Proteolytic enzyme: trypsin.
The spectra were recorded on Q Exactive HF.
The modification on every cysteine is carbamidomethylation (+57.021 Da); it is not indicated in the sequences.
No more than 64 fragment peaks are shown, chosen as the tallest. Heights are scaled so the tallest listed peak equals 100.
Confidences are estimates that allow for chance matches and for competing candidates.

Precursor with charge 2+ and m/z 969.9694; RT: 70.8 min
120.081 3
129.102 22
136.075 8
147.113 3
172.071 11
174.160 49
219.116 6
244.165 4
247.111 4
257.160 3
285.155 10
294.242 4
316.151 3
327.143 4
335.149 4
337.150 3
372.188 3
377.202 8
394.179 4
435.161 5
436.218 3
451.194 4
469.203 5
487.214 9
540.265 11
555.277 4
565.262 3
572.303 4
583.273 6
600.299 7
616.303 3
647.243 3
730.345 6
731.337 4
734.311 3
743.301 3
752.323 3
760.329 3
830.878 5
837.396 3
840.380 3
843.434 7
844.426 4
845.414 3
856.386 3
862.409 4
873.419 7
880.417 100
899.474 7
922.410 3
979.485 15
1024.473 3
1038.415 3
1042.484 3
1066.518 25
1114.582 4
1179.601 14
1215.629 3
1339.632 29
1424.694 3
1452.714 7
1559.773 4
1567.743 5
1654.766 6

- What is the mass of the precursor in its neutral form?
  (m/z − 1.00728) × 2 = 1937.924 Da.

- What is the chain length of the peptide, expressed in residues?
  17 residues in total.

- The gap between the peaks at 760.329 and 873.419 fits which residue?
  For a gap of 113.090, the match is leucine or isoleucine (L/I), with residue mass 113.084.

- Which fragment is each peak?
  147.113 -> y1+ +K | 377.202 -> y3+ +TE | 540.265 -> y4+ +Y | 880.417 -> y7+ +PGW | 979.485 -> y8+ +V | 1066.518 -> y9+ +S | 1179.601 -> y10+ +L | 1339.632 -> y11+ +C | 1452.714 -> y12+ +I | 1567.743 -> y13+ +D | 1654.766 -> y14+ +S | 172.071 -> b2+ +GN | 285.155 -> b3+ +I | 372.188 -> b4+ +S | 487.214 -> b5+ +D | 600.299 -> b6+ +I | 760.329 -> b7+ +C | 873.419 -> b8+ +L | 129.102 -> y1-H2O+ | 862.409 -> y7-H2O+ | 469.203 -> b5-H2O+ | 583.273 -> b6-NH3+ | 743.301 -> b7-NH3+ | 856.386 -> b8-NH3+ | 1042.484 -> b10-NH3+ | 257.160 -> a3+ | 572.303 -> a6+ | 845.414 -> a8+ | 316.151 -> int. ISD | 451.194 -> int. WYT | 734.311 -> int. PGWYTE | 136.075 -> imm(Y)

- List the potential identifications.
  GNISDICLSVPGWYTEK
Confidence: 0.99